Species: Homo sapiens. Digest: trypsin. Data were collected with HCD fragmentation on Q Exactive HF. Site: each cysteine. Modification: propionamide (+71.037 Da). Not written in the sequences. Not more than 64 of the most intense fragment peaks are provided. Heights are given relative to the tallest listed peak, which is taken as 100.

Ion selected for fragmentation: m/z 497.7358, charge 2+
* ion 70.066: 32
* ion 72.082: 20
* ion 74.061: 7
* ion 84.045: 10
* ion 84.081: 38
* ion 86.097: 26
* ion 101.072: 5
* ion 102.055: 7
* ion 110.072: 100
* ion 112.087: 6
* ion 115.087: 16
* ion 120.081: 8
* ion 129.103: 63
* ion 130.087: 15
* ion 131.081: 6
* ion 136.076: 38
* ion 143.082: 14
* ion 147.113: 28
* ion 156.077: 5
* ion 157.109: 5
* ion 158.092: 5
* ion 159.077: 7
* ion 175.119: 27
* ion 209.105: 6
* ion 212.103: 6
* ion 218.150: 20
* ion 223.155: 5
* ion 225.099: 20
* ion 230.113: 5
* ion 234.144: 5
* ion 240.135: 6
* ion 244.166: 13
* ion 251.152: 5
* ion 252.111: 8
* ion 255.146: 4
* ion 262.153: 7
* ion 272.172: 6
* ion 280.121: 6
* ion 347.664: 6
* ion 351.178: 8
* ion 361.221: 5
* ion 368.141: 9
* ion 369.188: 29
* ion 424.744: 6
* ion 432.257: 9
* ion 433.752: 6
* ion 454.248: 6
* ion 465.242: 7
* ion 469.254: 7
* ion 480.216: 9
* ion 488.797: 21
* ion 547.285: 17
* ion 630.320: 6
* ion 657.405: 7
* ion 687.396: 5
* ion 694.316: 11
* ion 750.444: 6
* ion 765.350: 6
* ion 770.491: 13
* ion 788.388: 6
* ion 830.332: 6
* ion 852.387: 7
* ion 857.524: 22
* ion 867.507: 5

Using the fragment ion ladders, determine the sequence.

A precursor at m/z 497.7358 with charge 2+ means a neutral mass of 993.457 Da.

The y-ion series, read from the C-terminus, with a start of 19.018 (water plus a proton):
y1 175.119: +156.101 = R
y2 262.153: +87.034 = S
y3 361.221: +99.068 = V
y4 432.257: +71.036 = A
y5 547.285: +115.028 = D
y6 694.316: +147.031 = M(+15.99)
y7 765.350: +71.034 = A
y8 852.387: +87.037 = S
MH+ - last y ion: 142.08 = possibly A + A

From a start of one proton (1.007), the b ions read from the N-terminal end:
b2 143.082: +142.075 = possibly A + A
b3 230.113: +87.031 = S

What the steps support is [gap 142.075]SAM[Oxidation]DAVSR; they leave the rest open.

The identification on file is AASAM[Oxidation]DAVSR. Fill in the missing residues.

142.075 Da is AA, whose residues add up to 142.074.
Total: 993.455 Da calculated, 993.457 Da from the precursor.

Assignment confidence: secure, 99%
Peak annotations: 72.082: immonium V | 112.087: immonium R-17 | 115.087: a2 | 143.082: b2 | 157.109: y1-18 | 158.092: y1-17 | 175.119: y1 | 212.103: b3-18 | 230.113: b3 | 262.153: y2 | 347.664: y6^2+ | 361.221: y3 | 432.257: y4 | 547.285: y5 | 630.320: y6-64 | 694.316: y6 | 765.350: y7 | 788.388: y8-64 | 852.387: y8